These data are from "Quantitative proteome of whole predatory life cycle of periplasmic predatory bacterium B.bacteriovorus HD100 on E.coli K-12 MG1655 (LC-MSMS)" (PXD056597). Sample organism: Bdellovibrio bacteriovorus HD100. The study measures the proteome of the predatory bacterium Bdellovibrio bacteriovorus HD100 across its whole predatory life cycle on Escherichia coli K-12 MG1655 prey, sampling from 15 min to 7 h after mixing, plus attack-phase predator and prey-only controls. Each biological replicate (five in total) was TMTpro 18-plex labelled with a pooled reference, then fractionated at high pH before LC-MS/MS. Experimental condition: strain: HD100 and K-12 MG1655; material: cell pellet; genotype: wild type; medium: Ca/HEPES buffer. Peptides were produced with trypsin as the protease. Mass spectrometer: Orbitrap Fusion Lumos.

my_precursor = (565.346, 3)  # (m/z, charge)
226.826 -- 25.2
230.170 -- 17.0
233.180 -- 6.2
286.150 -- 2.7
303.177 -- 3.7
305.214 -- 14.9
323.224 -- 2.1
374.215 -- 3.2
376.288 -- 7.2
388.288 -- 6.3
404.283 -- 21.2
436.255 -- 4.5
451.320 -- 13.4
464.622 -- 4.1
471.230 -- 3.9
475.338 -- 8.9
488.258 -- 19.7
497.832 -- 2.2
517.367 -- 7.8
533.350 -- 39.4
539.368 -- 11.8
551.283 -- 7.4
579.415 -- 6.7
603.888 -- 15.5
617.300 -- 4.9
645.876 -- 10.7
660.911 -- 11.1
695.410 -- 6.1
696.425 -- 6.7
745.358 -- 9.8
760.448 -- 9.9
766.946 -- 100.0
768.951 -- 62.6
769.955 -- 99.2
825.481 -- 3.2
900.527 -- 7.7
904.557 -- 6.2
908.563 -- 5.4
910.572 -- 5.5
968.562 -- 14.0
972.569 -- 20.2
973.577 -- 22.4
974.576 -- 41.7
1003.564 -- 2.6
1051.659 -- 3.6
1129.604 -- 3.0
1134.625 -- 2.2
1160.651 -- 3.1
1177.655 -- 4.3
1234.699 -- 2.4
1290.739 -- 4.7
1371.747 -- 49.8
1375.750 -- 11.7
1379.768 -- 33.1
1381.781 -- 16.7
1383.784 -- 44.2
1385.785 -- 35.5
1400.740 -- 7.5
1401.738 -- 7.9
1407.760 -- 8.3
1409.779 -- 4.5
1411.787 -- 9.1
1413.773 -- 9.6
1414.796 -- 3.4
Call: (+304.21)-VLK(+304.21)QENAQR (very high, 99%)
Modifications: a TMTpro tag on the N-terminus and a TMTpro tag on K3; Theoretical neutral mass: 1693.0132 Da; Explained intensity: 18%; Backbone bonds with an ion: 7 of 8; Source protein: Uncharacterized protein (Bd2680, Q6MJT8); Location: 431-439; Measured neutral mass: 1693.016 Da
Assignments:
mz,ion
286.150,y2-NH3
303.177,y2
305.214,tag ion
374.215,y3
376.288,a1
404.283,b1
471.230,y4-NH3
475.338,b3²⁺
488.258,y4
517.367,b2
539.368,b4²⁺
603.888,b5²⁺
617.300,y5
645.876,y8²⁺
660.911,b6²⁺
696.425,b7²⁺
745.358,y6
1177.655,y7
1290.739,y8